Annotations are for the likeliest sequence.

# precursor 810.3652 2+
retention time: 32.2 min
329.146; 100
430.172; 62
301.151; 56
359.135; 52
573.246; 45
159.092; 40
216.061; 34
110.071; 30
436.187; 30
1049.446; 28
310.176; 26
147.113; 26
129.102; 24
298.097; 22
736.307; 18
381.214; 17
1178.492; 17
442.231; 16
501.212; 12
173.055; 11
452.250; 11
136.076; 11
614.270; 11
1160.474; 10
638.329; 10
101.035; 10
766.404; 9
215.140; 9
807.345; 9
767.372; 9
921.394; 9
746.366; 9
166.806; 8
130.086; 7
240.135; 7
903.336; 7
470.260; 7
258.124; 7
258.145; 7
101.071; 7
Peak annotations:
ion	m/z
y1 +K	147.113
y3 +C(+57.02)E	436.187
y4 +H	573.246
y5 +Y	736.307
y6 +A	807.345
y7 +N	921.394
y9 +GA	1049.446
y10 +E	1178.492
b1 +(+43.01)-G	101.035
b2 +D	216.061
b3 +L	329.146
b4 +L	442.231
y1-H2O	129.102
y1-NH3	130.086
y2-H2O	258.145
y10-H2O	1160.474
a3	301.151
HC(+57.02) internal	298.097
Imm-H	110.071
Imm-Y	136.076
Peptide call: (+43.01)-GDLLEGANAYHC(+57.02)EK
ID confidence: 0.90
Lower-ranked matches: none
Chemical formula: C67H102N20O25S
Calculated monoisotopic mass: 1618.7046 Da
Cleavages seen: 11 of 13
Stretches of unproven order: G6-A7, C12-E13

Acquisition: Taxon: Homo sapiens. Cleavage enzyme: trypsin. Fragmentation type: HCD.